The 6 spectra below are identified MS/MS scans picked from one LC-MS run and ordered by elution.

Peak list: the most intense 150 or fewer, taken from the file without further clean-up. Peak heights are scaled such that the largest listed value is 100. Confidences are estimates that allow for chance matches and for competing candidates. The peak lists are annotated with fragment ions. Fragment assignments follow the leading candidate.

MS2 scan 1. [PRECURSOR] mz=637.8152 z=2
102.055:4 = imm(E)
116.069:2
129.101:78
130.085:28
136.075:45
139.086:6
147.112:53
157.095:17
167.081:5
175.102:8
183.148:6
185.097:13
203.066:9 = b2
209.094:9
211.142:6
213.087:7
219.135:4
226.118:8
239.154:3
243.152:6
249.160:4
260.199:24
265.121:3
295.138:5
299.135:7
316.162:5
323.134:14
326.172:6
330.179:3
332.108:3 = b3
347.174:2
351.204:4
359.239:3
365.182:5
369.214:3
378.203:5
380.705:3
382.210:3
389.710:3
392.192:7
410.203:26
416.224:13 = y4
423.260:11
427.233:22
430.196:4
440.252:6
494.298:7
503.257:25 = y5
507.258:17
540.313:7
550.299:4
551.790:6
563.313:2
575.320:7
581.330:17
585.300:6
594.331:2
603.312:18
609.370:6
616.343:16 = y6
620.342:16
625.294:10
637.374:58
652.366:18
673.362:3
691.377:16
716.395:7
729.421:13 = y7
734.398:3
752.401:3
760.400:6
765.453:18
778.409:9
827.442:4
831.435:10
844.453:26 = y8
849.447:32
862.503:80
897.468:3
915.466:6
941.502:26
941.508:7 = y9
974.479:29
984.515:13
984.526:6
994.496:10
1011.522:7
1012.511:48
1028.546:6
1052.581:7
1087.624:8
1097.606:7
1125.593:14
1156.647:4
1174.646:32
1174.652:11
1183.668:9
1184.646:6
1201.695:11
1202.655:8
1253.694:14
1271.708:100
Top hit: SDEPDLISPGSR at M+2
Chance of being right: 85%
Other contenders: none close
Backbone bonds with an ion: 7 of 11
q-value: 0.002
Precursor neutral mass: 1273.616 Da (M+2 peak)
Order not fixed by the main ion series: S1-D2, P9-R12

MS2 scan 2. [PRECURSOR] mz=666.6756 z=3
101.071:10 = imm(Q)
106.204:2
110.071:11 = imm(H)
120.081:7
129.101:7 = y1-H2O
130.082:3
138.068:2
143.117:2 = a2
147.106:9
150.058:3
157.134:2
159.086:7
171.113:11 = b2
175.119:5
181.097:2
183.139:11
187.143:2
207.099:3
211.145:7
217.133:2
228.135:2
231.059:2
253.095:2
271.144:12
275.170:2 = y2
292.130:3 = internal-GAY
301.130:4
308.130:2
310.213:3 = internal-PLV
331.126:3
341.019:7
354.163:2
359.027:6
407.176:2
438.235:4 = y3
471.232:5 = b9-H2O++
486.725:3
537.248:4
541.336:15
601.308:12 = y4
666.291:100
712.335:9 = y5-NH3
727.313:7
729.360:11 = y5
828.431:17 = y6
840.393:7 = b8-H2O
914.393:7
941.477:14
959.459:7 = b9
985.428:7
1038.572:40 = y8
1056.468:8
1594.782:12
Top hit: LGAYHSQTTPLVQYYQK at M+1
Chance of being right: 90%
Other contenders: none close
Backbone bonds with an ion: 7 of 16
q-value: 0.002
Precursor neutral mass: 1997.005 Da (M+1 peak)
Order not fixed by the main ion series: L1-G2, A3-T9, P10-L11, Q16-K17

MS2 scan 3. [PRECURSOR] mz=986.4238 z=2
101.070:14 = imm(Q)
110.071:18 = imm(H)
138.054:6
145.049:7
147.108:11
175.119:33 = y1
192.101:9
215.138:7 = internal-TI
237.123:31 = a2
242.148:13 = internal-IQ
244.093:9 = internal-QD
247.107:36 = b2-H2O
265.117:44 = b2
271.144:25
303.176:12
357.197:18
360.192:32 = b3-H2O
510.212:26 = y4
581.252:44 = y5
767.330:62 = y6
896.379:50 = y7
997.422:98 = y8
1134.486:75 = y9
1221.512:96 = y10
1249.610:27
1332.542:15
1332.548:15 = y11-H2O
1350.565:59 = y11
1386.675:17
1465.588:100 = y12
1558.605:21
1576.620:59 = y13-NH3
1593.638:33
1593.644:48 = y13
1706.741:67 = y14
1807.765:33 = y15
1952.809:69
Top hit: YTIQDESHTEWASC[+45.9877]VR at M+1
Chance of being right: 99%
Other contenders: none close
Backbone bonds with an ion: 13 of 15
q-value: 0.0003
Precursor neutral mass: 1970.833 Da (M+1 peak)
Order not fixed by the main ion series: S13-V15

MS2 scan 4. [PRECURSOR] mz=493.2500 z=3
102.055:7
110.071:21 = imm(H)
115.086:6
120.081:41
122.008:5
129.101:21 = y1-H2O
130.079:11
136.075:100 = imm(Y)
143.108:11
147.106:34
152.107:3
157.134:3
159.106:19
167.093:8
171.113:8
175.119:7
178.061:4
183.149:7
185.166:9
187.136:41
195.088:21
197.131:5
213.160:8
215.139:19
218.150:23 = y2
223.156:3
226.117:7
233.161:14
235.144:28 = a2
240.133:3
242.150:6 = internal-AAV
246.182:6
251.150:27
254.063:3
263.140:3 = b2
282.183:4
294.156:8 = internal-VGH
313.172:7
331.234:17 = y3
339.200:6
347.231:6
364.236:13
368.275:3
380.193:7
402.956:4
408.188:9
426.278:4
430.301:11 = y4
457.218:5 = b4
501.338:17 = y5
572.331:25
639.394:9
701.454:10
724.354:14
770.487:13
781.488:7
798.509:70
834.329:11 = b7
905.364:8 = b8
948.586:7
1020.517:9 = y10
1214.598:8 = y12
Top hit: YVGHC[+45.9877]LDAAAVLAK at M+1
Chance of being right: 99%
Other contenders: none close
Backbone bonds with an ion: 8 of 13
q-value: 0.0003
Precursor neutral mass: 1476.728 Da (M+1 peak)
Order not fixed by the main ion series: Y1-V2, G3-H4, C5-D7, A13-K14

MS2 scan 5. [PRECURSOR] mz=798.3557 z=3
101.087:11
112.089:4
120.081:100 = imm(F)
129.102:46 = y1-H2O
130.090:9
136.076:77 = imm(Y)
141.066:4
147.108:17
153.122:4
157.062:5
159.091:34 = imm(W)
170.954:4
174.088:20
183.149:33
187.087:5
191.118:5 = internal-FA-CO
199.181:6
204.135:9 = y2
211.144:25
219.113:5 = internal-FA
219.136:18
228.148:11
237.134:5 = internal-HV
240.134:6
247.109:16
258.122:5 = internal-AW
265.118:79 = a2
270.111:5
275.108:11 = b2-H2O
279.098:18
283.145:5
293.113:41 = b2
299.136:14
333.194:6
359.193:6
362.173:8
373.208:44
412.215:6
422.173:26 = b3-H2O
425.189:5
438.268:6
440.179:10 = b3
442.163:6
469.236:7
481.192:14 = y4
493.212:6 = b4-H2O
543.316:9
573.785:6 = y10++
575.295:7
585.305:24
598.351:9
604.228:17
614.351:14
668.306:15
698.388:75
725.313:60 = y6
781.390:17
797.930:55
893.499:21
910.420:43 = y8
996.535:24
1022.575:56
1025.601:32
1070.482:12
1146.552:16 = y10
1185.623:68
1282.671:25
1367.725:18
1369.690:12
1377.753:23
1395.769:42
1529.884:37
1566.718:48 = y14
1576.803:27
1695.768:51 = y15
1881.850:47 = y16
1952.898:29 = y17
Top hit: EYFAWEGDFTHVGKPFC[+45.9877]QGK at M+1
Chance of being right: 99%
Other contenders: none close
Backbone bonds with an ion: 10 of 19
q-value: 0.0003
Precursor neutral mass: 2392.045 Da (M+1 peak)
Order not fixed by the main ion series: E1-Y2, G7-T10, H11-V12, G13-K14, P15-F16, C17-Q18, G19-K20

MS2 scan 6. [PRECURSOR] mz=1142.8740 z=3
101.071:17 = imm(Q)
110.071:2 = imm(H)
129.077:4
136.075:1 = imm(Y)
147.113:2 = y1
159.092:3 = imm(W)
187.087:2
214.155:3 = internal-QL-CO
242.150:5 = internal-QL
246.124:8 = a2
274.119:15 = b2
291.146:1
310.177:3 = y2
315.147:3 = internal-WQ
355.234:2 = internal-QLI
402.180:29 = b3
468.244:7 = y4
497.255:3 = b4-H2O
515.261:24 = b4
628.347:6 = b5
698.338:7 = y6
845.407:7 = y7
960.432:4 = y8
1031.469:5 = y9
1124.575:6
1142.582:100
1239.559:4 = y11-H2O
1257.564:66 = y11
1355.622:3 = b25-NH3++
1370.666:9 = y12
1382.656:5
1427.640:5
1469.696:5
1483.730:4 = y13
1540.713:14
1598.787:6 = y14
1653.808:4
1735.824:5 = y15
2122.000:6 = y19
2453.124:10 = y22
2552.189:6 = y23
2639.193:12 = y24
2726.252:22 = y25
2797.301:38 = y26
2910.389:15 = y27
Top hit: SWQLIASSVTDDTGEVHDLIPEADFTEGTYK at M+2
Chance of being right: 99%
Other contenders: none close
Backbone bonds with an ion: 21 of 30
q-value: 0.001
Precursor neutral mass: 3425.600 Da (M+2 peak)
Order not fixed by the main ion series: S1-W2, T10-D12, T13-V16, P21-E22, T26-E27, G28-T29

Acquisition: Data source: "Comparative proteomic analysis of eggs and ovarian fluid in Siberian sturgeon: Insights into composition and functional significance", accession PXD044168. The analysed material came from Acipenser baerii. Comparative proteomic study of eggs and ovarian fluid collected from the same five hormonally stimulated Siberian sturgeon females in the spawning season. The aim was to characterise the protein composition of both materials and identify differentially abundant proteins and their functions. Proteolysis: trypsin. The data come from Orbitrap Exploris 480.